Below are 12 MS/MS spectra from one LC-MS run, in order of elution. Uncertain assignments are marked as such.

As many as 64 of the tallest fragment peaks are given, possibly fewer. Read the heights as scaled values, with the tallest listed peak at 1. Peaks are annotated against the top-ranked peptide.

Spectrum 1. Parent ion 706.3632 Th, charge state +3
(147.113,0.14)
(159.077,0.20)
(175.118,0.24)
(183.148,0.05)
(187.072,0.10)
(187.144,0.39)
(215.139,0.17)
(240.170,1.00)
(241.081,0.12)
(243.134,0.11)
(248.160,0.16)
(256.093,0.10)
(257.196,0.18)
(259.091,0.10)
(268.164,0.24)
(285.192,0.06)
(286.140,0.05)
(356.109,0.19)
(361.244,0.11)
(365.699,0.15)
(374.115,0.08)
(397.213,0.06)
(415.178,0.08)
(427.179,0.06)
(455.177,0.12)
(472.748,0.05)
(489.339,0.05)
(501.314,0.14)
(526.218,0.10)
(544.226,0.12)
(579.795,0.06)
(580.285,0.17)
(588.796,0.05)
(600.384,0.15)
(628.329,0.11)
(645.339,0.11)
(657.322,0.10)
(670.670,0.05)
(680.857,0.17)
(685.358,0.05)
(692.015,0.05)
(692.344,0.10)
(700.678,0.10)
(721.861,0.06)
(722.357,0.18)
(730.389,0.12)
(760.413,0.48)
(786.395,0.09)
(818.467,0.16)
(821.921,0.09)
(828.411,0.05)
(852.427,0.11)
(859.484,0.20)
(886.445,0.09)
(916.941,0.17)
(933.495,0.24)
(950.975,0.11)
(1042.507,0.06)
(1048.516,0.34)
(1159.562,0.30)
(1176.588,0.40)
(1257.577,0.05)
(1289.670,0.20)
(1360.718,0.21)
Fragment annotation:
y10 1176.588
internal LT-28 187.144
y9 1048.516
y10-17 1159.562
y8 933.495
b2-17 268.164
y12 1360.718
y11 1289.670
a2 257.196
y12^2+ 680.857
y10-17^2+ 580.285
y16^2+ 916.941
internal LT 215.139
y2 248.160
y7 818.467
y1 147.113
internal EE-18 241.081
y13^2+ 730.389
y11^2+ 645.339
y15^2+ 852.427
y3 361.244
internal LE 243.134
p-17^3+ 700.678
internal EE 259.091
internal EDVA 415.178
b3-17 397.213
b2 285.192
y10-18^2+ 579.795
y10^2+ 588.796
b7 828.411
internal DVA 286.140
y4 489.339
What it could be:
  K[+43.0058]LEEDVAIQDDSNQKLTK: high, 85%
Modifications: carbamylation on K1 | Chemical formula: C88H149N25O35 | Protein: Myosin motor domain-containing protein (DPMN_026642, A0A9D4RDQ0) | Residues: 875-892 | Order taken from the database: K1-L2, E4-D5, S12-Q14

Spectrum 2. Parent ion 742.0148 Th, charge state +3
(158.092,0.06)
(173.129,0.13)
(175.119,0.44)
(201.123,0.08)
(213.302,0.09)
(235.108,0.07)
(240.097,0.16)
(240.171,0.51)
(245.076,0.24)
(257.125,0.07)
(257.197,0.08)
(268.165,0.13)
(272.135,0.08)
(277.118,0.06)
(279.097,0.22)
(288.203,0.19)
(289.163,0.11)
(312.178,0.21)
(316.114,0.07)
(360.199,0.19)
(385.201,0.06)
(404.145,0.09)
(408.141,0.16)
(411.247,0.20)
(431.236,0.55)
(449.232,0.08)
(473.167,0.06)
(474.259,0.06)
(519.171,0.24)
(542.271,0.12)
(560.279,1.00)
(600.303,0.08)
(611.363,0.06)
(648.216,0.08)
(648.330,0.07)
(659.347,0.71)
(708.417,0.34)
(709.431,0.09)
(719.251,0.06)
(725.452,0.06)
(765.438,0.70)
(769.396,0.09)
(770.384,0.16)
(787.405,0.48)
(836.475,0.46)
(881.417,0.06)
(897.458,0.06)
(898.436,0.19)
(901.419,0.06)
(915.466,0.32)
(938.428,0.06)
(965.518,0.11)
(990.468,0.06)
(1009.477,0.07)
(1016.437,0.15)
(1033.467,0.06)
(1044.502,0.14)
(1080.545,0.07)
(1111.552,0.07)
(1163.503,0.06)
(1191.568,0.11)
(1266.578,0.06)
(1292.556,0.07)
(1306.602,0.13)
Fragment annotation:
y5 560.279
y6 659.347
y4 431.236
y7 787.405
y1 175.119
y8 915.466
y3 360.199
y8-17 898.436
y7-17 770.384
b8-17 1016.437
y9 1044.502
y11 1306.602
y5-18 542.271
y10 1191.568
y2 289.163
y7-18 769.396
y2-17 272.135
y8-18^2+ 449.232
b5 600.303
internal QQ 257.125
b10-17 1292.556
y8-18 897.458
y1-17 158.092
internal FE 277.118
b9-17 1163.503
b8 1033.467
y7-18^2+ 385.201
What it could be:
  KLENDM[+15.9949]K[+43.0058]DFEQQVEAANR: moderate, 80%
  K[+43.0058]LENDM[+15.9949]KDFEQQVEAANR: very low, 5%
Protein: Myosin motor domain-containing protein (DPMN_026642, A0A9D4RDQ0) | Residues: 1514-1531

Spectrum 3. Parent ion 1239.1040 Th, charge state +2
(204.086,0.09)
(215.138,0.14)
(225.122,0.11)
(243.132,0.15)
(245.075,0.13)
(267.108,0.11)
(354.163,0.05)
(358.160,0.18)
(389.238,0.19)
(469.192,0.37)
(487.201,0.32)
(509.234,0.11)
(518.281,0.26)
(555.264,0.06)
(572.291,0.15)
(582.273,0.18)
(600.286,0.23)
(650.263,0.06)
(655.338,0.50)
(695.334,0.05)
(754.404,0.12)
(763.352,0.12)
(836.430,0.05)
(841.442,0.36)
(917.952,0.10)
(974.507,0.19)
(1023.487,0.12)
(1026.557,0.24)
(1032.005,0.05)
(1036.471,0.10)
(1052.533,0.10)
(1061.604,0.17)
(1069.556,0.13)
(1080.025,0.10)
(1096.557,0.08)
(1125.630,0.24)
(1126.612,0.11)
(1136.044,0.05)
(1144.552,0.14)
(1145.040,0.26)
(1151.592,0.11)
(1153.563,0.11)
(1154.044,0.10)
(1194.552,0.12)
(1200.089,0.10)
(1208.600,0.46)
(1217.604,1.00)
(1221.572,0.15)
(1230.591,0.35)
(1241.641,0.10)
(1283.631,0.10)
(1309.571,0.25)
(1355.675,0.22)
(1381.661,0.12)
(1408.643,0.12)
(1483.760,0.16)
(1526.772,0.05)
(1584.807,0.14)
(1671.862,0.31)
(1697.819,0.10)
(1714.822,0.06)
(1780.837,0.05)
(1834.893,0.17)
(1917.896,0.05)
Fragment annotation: -
What it could be: unidentified

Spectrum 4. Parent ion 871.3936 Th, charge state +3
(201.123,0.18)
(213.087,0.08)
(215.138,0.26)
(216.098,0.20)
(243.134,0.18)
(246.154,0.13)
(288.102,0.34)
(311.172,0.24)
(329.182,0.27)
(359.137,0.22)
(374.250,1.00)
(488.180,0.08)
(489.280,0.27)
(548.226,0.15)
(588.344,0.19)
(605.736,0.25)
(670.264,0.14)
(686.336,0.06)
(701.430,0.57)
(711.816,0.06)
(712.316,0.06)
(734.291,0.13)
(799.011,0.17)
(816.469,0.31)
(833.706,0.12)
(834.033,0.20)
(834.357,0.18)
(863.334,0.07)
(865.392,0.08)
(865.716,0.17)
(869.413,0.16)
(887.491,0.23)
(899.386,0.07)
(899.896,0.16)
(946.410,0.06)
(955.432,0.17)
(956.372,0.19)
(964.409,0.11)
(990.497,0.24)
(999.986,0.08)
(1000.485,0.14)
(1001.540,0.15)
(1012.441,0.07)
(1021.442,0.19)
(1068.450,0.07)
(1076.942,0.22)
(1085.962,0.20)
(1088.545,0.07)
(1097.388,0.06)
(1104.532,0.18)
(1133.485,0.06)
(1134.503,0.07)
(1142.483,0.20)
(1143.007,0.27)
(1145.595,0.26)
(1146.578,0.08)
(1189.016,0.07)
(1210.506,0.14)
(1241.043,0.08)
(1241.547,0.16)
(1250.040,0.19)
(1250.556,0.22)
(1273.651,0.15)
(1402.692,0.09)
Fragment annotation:
y3 374.250
y6 701.430
y7 816.469
y4 489.280
b3 329.182
y11 1145.595
internal LE-28 215.138
b3-18 311.172
y8 887.491
y19-18^2+ 1076.942
y19^2+ 1085.962
internal SQ 216.098
y20^2+ 1142.483
y18^2+ 1021.442
y22^2+ 1250.040
y5 588.344
y15-17^2+ 834.357
b2 201.123
internal LE 243.134
p-17^3+ 865.716
y22-17^2+ 1241.547
y9 1001.540
y12 1273.651
b22-18^2+ 1210.506
y2 246.154
y13 1402.692
y22-18^2+ 1241.043
p-18^3+ 865.392
y18-18^2+ 1012.441
y16^2+ 899.386
y20-18^2+ 1133.485
b6 686.336
What it could be:
  ISQLEDELEDEQGSNADLVDKAR with a calcium ion in place of two protons (+37.947 Da) (unlocalised): high, 90%
Protein: Myosin motor domain-containing protein (DPMN_026642, A0A9D4RDQ0) | Residues: 1631-1653

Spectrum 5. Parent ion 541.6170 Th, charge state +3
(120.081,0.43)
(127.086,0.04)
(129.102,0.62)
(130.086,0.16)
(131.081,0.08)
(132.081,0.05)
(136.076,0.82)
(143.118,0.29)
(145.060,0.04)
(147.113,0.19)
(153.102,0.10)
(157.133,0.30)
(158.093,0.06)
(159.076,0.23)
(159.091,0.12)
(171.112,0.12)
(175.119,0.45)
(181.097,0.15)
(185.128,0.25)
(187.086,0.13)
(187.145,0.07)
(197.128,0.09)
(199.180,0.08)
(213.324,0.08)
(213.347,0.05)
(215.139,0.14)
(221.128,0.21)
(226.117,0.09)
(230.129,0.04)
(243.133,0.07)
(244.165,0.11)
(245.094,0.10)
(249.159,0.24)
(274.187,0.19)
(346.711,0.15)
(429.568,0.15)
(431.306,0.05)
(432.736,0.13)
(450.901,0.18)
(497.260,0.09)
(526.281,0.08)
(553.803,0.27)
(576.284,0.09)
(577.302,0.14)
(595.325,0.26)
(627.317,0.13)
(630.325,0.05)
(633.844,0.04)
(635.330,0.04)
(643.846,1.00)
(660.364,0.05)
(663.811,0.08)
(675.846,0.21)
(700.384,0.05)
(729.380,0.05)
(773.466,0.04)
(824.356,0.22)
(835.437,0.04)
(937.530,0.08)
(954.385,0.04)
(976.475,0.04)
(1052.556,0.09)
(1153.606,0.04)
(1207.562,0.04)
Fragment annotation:
y11-64^2+ 643.846
y1 175.119
imm(F) 120.081
y9^2+ 553.803
b2 159.076
y11^2+ 675.846
y11^3+ 450.901
y5^2+ 346.711
y7^2+ 432.736
y10^2+ 627.317
a3 244.165
y8^2+ 497.260
a2 131.081
y1-17 158.093
y8-17 976.475
What it could be:
  TGLPM[+15.9949]LEGDRFTLR as its M+1 isotope: very high, 99%
Modifications: oxidation on M5 | Chemical formula: C70H116N20O22S | Protein: Elongation factor Tu (DPMN_118685, A0A9D4GGW5) | Residues: 410-423 | Order taken from the database: T1-G2, G8-D9, R10-L13

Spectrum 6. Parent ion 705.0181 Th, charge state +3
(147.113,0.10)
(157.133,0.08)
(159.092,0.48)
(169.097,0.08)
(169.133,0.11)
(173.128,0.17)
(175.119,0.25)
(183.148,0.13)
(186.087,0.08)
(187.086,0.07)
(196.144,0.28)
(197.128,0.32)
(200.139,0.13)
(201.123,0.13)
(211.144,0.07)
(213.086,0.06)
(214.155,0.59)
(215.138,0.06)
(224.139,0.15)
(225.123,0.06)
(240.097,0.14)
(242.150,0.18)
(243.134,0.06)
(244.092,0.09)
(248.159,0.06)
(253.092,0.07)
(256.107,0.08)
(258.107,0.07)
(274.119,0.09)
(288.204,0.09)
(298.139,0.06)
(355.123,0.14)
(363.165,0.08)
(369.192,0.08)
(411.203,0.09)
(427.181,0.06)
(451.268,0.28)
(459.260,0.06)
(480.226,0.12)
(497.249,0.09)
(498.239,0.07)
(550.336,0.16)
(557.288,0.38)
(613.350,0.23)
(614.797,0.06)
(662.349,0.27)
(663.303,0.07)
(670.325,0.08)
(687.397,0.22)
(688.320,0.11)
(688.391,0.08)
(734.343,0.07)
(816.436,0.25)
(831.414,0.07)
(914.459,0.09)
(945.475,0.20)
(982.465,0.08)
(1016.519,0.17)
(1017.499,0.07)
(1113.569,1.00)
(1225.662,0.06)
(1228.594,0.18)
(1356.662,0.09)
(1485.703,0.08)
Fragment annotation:
y9 1113.569
a2 214.155
imm(W) 159.092
y9^2+ 557.288
y3 451.268
y1 175.119
y6 816.436
y5 687.397
y7 945.475
y10 1228.594
b2 242.150
internal SI-28 173.128
y8 1016.519
y4 550.336
b2-18 224.139
internal EQ-18 240.097
internal SI 201.123
b3-17 411.203
b4-18 497.249
y2 288.204
internal WS 274.119
y11 1356.662
internal QD 244.092
y12 1485.703
internal WS-18 256.107
y11-17^2+ 670.325
internal PA 169.097
b8-18 982.465
y12-18^2+ 734.343
internal EQ 258.107
b4-17 498.239
b2-17 225.123
internal DP 213.086
internal PAEE 427.181
internal PAE 298.139
internal IE-28 215.138
internal IE 243.134
y10^2+ 614.797
What it could be:
  QIWSIEQDPAEEHVYIR: moderate, 75%

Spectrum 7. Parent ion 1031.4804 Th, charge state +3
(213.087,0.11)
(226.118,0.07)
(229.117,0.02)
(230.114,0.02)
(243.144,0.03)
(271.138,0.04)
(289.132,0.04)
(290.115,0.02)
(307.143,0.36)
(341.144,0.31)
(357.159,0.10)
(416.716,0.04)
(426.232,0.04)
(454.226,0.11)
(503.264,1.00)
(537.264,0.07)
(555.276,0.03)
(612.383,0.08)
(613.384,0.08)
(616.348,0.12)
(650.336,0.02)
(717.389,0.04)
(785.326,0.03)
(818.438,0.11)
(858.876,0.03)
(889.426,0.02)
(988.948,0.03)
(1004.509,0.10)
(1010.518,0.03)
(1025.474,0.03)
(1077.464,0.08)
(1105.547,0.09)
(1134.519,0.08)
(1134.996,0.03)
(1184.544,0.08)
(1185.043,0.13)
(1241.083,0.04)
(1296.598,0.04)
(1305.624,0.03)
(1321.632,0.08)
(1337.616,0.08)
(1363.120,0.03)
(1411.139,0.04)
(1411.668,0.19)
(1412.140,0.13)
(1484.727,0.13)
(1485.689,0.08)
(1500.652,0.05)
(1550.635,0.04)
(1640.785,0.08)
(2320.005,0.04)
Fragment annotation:
y4 503.264
y2 307.143
y21^2+ isotope 1185.043
y5 616.348
internal PD 213.087
y7 818.438
internal PVC[+57.0215] 357.159
y9 1004.509
y10 1105.547
y12 1321.632
y19^2+ 1077.464
y21^2+ 1184.544
y15 1640.785
y23-18^2+ 1296.598
y6 717.389
b3 271.138
y2-18 289.132
y22^2+ 1241.083
y24^2+ 1363.120
a3 243.144
y23^2+ 1305.624
p-18^3+ 1025.474
y16^2+ 889.426
y2-17 290.115
What it could be:
  GNVPDQ[+0.9840]LTLTC[+57.0215]DHGVYSETGETTLPVC[+57.0215]K: high, 85%
  GNVPDQLTLTC[+57.0215]DHGVYSETGETTLPVC[+57.0215]K as its M+1 isotope: very low, 10%
Modifications: deamidation on Q6, carbamidomethylation on C11 and carbamidomethylation on C27 | Chemical formula: C130H206N34O49S2 | Protein: Metalloendopeptidase (DPMN_149958, A0A9D4FCS7) | Residues: 485-512 | Order taken from the database: G1-V3, T8-L9, T10-D12, G14-Y16, S17-E18, G20-E21, P25-V26, C27-K28

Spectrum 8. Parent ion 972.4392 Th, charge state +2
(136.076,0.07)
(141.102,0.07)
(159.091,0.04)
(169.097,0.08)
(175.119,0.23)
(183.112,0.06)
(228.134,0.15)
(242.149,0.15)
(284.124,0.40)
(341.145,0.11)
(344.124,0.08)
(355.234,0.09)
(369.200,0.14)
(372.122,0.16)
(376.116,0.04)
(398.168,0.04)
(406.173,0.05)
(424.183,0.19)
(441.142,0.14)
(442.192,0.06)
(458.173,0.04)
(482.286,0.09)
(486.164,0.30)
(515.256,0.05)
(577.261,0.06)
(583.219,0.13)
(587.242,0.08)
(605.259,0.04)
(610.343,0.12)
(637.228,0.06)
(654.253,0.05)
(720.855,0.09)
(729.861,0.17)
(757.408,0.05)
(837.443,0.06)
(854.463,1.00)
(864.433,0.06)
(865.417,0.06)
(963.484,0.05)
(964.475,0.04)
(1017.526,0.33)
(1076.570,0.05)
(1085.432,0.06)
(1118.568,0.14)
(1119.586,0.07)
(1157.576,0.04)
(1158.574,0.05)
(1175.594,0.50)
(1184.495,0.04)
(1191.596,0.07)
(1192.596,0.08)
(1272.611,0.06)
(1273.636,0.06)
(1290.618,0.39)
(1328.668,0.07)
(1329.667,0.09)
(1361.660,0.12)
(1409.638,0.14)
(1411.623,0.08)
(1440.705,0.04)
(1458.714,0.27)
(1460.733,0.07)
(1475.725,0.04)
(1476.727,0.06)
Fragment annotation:
y8 854.463
y11 1175.594
internal PAD 284.124
y12 1290.618
y9 1017.526
b4 486.164
y14 1458.714
y1 175.119
y14^2+ 729.861
b3 372.122
internal LN 228.134
internal GAL 242.149
y3 369.200
y10 1118.568
b5 583.219
y6 610.343
y13 1361.660
internal PADG 341.145
y14-18^2+ 720.855
y4 482.286
internal PA 169.097
a3 344.124
internal PA-28 141.102
imm(Y) 136.076
y8-17 837.443
y12-18 1272.611
internal PADGT 442.192
b6-17 637.228
y7 757.408
b6 654.253
y11-17 1158.574
y14-18 1440.705
internal NPAD 398.168
a4 458.173
internal PADGTY 605.259
y11-18 1157.576
What it could be:
  C[+39.9949]DLNPADGTYPFGALGHR: moderate, 70%

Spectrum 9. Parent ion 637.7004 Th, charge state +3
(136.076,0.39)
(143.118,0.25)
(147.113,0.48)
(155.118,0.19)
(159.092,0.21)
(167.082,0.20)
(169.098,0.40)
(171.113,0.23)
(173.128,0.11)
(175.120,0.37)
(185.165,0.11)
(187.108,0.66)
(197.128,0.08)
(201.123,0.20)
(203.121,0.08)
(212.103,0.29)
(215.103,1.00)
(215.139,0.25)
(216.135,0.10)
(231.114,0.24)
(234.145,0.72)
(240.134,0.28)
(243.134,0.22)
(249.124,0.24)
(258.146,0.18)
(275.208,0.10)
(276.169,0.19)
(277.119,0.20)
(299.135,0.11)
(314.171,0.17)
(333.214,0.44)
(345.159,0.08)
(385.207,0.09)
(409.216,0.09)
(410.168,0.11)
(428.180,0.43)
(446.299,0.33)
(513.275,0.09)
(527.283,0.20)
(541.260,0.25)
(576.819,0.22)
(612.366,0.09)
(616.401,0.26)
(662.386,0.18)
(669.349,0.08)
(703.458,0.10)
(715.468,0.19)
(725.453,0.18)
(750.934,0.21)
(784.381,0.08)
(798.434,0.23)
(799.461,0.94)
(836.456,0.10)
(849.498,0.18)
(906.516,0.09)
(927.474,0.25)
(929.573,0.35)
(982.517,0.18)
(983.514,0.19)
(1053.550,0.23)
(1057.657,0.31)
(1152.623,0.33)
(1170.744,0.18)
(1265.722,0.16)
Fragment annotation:
b2 215.103
y15^2+ 799.461
y2 234.145
a2 187.108
y1 147.113
y3 333.214
internal PNSE 428.180
y9 929.573
y4 446.299
y10 1057.657
internal PN 212.103
y6 616.401
internal PNSEI 541.260
y4-17^2+ 215.139
internal VA-28 143.118
internal VA 171.113
internal EI 243.134
y14^2+ 750.934
b9 isotope 983.514
y7 715.468
y11 1170.744
b9 982.517
b3 314.171
internal PNS 299.135
y2-18 216.135
internal DVVA 385.207
y17^2+ 906.516
internal VP 197.128
What it could be:
  VDVPNSEIKDVVAVIVSK: moderate, 75%

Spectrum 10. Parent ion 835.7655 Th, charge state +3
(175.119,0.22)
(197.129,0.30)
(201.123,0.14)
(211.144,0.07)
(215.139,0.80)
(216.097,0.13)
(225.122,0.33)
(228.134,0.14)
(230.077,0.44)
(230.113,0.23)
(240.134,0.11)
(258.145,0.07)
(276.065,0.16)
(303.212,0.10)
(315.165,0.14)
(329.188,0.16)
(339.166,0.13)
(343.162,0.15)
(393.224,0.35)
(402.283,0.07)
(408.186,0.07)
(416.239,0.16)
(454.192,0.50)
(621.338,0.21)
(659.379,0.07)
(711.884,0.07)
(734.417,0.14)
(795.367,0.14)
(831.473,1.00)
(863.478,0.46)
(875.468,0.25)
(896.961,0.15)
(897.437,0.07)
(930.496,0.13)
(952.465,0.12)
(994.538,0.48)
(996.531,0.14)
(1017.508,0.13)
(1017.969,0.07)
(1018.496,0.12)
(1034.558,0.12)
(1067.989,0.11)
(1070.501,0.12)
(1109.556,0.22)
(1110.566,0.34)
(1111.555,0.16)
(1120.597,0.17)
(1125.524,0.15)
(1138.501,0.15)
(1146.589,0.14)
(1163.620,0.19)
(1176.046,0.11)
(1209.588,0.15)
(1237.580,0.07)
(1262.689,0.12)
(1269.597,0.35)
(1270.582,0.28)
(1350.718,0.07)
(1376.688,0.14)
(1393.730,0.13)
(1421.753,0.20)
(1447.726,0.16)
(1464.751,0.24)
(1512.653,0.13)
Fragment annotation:
a2 215.139
b5-18 454.192
y7 863.478
internal GGD 230.077
b2-18 225.122
y12 1464.751
y9 1163.620
y12-17 1447.726
y15^2+ 896.961
internal LGGD 343.162
internal LGG 228.134
y9-17 1146.589
y11-17 1376.688
y11 1393.730
b4-18 339.166
y8 1034.558
y10 1262.689
y2 303.212
y3 402.283
y5 659.379
What it could be:
  ELGGDLQTQVAMVEK[+43.0058]GFQEVRK: low, 40%

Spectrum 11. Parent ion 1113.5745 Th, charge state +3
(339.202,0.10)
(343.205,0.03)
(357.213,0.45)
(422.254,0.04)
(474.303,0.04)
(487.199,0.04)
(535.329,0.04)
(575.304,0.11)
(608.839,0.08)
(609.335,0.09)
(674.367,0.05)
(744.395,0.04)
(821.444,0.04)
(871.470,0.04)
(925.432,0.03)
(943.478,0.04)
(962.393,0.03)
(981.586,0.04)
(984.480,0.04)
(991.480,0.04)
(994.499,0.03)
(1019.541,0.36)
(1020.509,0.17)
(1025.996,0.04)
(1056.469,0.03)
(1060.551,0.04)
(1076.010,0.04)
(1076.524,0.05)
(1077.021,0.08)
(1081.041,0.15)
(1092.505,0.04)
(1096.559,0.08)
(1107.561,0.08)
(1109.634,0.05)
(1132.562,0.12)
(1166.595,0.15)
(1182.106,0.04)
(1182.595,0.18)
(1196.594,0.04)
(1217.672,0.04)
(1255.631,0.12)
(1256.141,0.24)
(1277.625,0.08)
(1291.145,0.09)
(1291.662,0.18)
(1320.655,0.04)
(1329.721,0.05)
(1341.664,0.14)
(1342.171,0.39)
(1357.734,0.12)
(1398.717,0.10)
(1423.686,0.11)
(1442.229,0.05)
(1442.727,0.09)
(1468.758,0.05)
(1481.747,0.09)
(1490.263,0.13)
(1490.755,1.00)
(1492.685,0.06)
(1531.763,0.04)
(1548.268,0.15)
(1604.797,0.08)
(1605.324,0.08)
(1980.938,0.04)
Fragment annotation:
y9 1019.541
y10 1166.595
y12 1423.686
y5 575.304
y14-18 1604.797
y11-17 1277.625
p-17^3+ 1107.561
b11 1109.634
y6 674.367
b28^2+ 1531.763
y17 1980.938
b4 422.254
b5 535.329
b9 981.586
y7 821.444
What it could be:
  GKHVIFSIVGAFTPTC[+57.0215]QAEQFPTFVADIEK as its M+1 isotope: high, 90%
Modifications: carbamidomethylation on C16 | Chemical formula: C154H233N37O44S | Protein: Peroxiredoxin-5 (DPMN_086553, A0A9D4KR41) | Residues: 63-92 | Order taken from the database: G1-V4, F6-V9, G10-A11, F12-T13, P14-A18, E19-Q20, P22-T23, A26-I28, E29-K30

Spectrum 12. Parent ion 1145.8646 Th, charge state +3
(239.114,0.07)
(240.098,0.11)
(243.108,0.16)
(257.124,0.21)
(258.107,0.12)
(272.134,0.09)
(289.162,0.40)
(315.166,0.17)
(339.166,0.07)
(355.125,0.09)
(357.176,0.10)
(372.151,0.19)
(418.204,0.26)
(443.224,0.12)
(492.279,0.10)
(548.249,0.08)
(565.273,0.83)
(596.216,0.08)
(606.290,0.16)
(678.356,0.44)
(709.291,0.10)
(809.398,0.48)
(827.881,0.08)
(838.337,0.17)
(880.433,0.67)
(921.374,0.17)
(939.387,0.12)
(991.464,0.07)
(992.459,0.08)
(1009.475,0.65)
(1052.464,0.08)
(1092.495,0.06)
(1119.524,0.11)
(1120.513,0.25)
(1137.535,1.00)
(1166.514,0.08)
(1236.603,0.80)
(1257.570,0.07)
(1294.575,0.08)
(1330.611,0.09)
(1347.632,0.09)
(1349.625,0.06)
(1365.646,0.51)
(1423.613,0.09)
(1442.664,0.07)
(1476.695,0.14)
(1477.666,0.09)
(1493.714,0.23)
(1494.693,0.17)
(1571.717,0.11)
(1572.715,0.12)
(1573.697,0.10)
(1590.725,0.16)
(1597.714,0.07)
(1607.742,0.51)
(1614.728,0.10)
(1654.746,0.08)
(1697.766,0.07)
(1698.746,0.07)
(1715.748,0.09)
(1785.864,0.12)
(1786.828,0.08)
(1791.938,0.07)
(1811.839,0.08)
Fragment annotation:
y9 1137.535
y4 565.273
y10 1236.603
y7 880.433
y8 1009.475
y11 1365.646
y13 1607.742
y6 809.398
y5 678.356
y2 289.162
y3 418.204
y9-17 1120.513
y12 1493.714
internal QQ 257.124
internal NQE 372.151
b3 315.166
internal NQ 243.108
y13-17 1590.725
b5 606.290
internal QE 258.107
b4 443.224
y9-18 1119.524
internal QE-18 240.098
b13 1614.728
internal QEV 357.176
y11-18 1347.632
y2-17 272.134
internal PHMDD 596.216
b15-17 1811.839
y4-17 548.249
y8-17 992.459
y8-18 991.464
b10 1257.570
internal QEV-18 339.166
b14-18 1697.766
b14-17 1698.746
What it could be:
  SVQQYK[+43.0058]PHMDDLETINQEVQEAMIFENR: high, 90%
Modifications: carbamylation on K6 | Chemical formula: C146H227N41O51S2 | Protein: F-actin cross-linking protein (DPMN_090261, A0A9D4KXE1) | Residues: 675-702 | Order taken from the database: S1-Q3, K6-D10, D11-E13, T14-I15, N27-R28

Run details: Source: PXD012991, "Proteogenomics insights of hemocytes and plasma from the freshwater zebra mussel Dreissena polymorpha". Species: Dreissena polymorpha. The peptides result from digestion with trypsin. Acquired on Q Exactive.